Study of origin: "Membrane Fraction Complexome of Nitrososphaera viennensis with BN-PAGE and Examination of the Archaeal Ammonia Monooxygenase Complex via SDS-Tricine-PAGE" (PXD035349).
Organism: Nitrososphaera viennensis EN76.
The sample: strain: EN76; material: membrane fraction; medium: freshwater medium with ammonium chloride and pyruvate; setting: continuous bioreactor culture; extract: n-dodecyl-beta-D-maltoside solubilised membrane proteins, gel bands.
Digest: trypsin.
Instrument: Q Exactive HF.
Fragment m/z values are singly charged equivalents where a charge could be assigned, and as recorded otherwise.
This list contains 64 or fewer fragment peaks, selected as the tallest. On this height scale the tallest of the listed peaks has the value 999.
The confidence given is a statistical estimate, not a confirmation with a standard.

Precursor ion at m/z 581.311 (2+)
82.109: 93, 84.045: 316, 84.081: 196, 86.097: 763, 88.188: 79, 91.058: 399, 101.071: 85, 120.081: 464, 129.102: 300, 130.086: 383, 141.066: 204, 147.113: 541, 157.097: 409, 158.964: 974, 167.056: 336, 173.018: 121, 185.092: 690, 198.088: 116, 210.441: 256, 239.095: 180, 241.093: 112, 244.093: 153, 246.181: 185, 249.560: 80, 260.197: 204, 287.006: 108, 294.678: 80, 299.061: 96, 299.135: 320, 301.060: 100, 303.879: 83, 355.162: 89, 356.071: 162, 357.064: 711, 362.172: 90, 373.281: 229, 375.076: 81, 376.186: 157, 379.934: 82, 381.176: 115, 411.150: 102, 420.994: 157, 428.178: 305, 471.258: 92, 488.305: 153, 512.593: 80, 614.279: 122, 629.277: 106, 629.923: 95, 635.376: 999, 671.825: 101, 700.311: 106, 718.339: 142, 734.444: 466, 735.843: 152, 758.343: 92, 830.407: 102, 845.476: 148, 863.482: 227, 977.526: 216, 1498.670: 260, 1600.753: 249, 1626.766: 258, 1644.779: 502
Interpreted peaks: 147.113 is y1, 260.197 is y2, 373.281 is y3, 488.305 is y4, 635.376 is y5, 734.444 is y6, 863.482 is y7, 977.526 is y8, 185.092 is b2, 299.135 is b3, 428.178 is b4, 129.102 is y1-H2O, 130.086 is y1-NH3, 845.476 is y7-H2O, 411.150 is b4-NH3, 157.097 is a2, 244.093 is int. NE, 362.172 is int. VFD, 376.186 is int. EVF, 84.045 is immonium E-H2O, 84.081 is immonium K-NH3, 86.097 is immonium L/I, 120.081 is immonium F
Possible peptides: {"(+26.02)-TGNEVFDLLK": 0.75, "other": 0.25}